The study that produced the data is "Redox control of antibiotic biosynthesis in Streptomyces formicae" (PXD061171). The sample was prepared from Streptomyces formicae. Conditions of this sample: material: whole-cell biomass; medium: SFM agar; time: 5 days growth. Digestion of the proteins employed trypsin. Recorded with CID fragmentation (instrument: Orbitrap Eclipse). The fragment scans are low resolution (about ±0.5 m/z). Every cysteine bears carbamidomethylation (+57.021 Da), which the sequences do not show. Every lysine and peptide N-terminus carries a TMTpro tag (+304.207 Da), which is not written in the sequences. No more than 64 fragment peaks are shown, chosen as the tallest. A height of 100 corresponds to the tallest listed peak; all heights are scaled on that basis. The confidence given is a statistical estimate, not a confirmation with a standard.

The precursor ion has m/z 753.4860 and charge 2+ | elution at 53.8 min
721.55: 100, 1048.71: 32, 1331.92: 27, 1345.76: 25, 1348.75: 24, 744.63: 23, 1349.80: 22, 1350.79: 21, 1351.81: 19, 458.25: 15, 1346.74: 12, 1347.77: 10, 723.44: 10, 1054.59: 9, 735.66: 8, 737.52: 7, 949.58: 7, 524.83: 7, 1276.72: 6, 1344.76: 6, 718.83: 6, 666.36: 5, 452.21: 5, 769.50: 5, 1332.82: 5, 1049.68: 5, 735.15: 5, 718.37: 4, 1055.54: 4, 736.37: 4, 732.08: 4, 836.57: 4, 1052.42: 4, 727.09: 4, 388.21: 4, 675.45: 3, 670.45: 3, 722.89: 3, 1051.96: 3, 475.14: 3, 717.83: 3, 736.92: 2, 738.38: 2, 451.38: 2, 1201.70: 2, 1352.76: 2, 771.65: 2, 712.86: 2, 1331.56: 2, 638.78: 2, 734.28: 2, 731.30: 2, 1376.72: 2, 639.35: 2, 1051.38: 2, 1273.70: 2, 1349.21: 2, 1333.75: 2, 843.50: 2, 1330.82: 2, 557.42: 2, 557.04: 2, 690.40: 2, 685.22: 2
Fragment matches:
458.25 y4
670.45 y6 +LV
769.50 y7 +V
737.52 b1 +K
836.57 b2 +V
949.58 b3 +L
1048.71 b4 +V
1331.92 b7 +PAD
744.63 precursor-H2O^2
738.38 b1 13C
1049.68 b4 13C
1332.82 b7 13C
Putative peptide: KVLVPADR
Estimated probability: 0.99
Elemental formula: C56[13C]14H122N14[15N]4O17; Intensity explained: 26%; Bond coverage: 5 of 7; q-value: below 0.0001; Organism: Streptomyces formicae; Measured neutral mass: 1504.957 Da; Residues whose order the peaks leave open: P5-D7